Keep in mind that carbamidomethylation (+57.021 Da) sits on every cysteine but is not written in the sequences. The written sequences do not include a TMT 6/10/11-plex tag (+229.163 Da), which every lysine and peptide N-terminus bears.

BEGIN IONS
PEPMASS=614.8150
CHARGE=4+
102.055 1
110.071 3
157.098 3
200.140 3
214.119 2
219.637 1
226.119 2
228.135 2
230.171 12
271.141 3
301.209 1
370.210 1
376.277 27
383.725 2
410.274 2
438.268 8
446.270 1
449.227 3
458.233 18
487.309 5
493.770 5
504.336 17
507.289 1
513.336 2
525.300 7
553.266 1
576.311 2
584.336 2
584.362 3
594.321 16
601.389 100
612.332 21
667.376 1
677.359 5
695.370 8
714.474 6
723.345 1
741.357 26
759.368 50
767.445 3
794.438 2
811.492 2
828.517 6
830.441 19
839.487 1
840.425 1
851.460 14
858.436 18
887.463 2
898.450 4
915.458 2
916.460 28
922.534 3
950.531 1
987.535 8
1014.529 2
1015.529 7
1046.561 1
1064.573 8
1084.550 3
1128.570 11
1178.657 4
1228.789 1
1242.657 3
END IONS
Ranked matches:
- YCVEEEEKAAEM[Oxidation]HK, 60%
- something unlisted, 40%
Measured neutral mass: 2455.231 Da
Assigned peaks:
102.055 → Imm-E
110.071 → Imm-H
230.171 → intact tag
376.277 → y1
513.336 → y2
553.266 → b2

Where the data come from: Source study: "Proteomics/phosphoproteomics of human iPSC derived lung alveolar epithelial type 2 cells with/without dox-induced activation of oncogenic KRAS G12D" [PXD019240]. Sample from Homo sapiens. Digestion protease: trypsin. Note that the instrument was Q Exactive HF-X. Fragments with a clear isotope pattern were recalculated as singly charged ions.